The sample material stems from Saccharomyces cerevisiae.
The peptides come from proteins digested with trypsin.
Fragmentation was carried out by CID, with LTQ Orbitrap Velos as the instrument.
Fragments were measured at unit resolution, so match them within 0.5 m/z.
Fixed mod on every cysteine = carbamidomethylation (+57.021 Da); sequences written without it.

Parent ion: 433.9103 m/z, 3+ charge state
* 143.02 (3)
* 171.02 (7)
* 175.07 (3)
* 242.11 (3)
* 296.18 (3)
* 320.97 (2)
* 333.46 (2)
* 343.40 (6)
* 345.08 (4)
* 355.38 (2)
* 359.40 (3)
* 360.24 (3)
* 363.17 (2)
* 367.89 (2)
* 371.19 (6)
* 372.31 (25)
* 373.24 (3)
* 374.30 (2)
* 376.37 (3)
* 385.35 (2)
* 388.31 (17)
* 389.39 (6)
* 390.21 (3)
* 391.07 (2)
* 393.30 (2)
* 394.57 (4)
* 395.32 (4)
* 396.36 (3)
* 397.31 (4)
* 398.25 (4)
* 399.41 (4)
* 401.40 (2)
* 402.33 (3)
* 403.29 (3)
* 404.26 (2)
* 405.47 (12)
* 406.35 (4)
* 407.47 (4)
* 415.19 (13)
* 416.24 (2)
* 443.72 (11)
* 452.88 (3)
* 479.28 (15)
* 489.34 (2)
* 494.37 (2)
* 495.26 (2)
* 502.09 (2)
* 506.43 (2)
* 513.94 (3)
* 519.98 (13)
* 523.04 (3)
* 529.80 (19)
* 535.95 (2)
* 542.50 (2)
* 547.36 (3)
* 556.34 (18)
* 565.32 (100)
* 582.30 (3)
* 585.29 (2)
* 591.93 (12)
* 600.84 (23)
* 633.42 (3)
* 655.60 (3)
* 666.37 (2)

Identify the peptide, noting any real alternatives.
VAATAGYGAHIIR
Estimated probability: 0.99

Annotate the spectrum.
y11++ (565.32); y12++ (600.84); y10++ (529.80); y11-H2O++ (556.34); y9++ (479.28); y7++ (415.19); y12-H2O++ (591.93); y8++ (443.72); b2 (171.02); y1 (175.07); b3 (242.11); y6 (666.37)

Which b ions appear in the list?
b2 and b3.

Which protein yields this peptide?
L-threo-3-hydroxyaspartate ammonia-lyase (SRY1, P36007), residues 109 to 121.

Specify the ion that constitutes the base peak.
At m/z 565.32: y11++, corresponding to the last 11 residues (ATAGYGAHIIR), charge 2+.

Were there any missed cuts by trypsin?
None.